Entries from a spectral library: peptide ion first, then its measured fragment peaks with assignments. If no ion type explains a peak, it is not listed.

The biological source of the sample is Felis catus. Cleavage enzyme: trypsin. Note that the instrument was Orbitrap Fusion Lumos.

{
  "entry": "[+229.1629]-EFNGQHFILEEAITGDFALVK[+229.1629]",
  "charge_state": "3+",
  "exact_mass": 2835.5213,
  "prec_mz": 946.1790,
  "peakList": [[1392.789, 7, "y11"], [1263.752, 6, "y10"], [1202.608, 5, "b8"], [1192.708, 9, "y9"], [1089.528, 12, "b7"], [1079.627, 32, "y8"], [1016.005, 3, "b16++"], [978.579, 26, "y7"], [942.458, 21, "b6"], [921.556, 8, "y6"], [914.465, 5, "a6"], [822.912, 24, "b12++"], [814.396, 3, "b12-NH3++"], [806.531, 18, "y5"], [805.402, 74, "b5"], [787.393, 37, "b11++"], [777.406, 13, "a5"], [752.410, 3, "y12-H2O++"], [722.873, 28, "b10++"], [677.344, 7, "b4"], [659.463, 17, "y4"], [658.352, 32, "b9++"], [620.322, 5, "b3"], [601.810, 58, "b8++"], [588.427, 23, "y3"], [545.268, 100, "b7++"], [536.755, 4, "b7-NH3++"], [475.343, 25, "y2"], [471.734, 99, "b6++"], [463.221, 7, "b6-NH3++"], [462.727, 4, "b6-H2O++"], [443.213, 3, "LEEA internal"], [376.275, 47, "y1"], [359.212, 3, "b1"], [330.128, 3, "EEA internal"], [285.134, 4, "HF internal"], [243.133, 4, "LE internal"], [230.169, 20, "intact tag"], [120.080, 6, "immonium F"], [110.071, 33, "immonium H"]]
}
ID confidence: firm, 99%